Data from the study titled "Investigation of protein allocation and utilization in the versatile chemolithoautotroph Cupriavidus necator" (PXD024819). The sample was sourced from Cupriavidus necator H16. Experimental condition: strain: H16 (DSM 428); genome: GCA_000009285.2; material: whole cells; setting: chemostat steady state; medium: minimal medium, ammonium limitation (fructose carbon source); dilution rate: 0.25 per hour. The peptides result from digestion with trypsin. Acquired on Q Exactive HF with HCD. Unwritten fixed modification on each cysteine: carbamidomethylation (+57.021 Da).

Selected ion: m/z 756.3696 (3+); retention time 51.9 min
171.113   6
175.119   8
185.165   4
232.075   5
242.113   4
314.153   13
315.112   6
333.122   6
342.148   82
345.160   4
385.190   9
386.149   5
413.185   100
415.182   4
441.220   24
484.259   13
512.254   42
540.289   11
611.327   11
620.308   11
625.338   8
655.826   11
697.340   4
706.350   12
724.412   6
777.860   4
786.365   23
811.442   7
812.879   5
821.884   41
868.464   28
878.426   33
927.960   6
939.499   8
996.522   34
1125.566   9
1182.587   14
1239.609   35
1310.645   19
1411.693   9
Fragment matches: y1 +R (175.119), y3 +HE (441.220), y4 +V (540.289), y5 +A (611.327), y6 +L (724.412), y7 +S (811.442), y8 +G (868.464), y9 +A (939.499), y10 +G (996.522), y11 +E (1125.566), y12 +G (1182.587), y13 +G (1239.609), y13^2 (620.308), y14 +A (1310.645), y14^2 (655.826), y15 +T (1411.693), y15^2 (706.350), y16^2 +C (786.365), y17^2 +A (821.884), y18^2 +I (878.426), y19^2 +V (927.960), b3 +[Gln->pyro-Glu]-QMV (342.148), b4 +A (413.185), b5 +V (512.254), b6 +I (625.338), y15-H2O^2 (697.340), y17-H2O^2 (812.879), a3 (314.153), a4 (385.190), a5 (484.259), VA internal (171.113), AC internal (232.075), ACT-H2O internal (315.112), ACT internal (333.122), IAC internal (345.160)
Sequence: [Gln->pyro-Glu]-QMVAVIACTAGGEGAGSLAVHER, 99%
Modified residues: cyclisation to pyroglutamate on the N-terminus; Molecular formula: C94H155N29O32S2; Monoisotopic mass: 2266.0834 Da; Precursor mass error: +1.6 ppm; Explained intensity: 97%; Bond coverage: 19 of 22; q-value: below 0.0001; Protein match: N-acetyltransferase family protein (pat, Q0K5S7); Order taken from the database: Q1-V3, H21-E22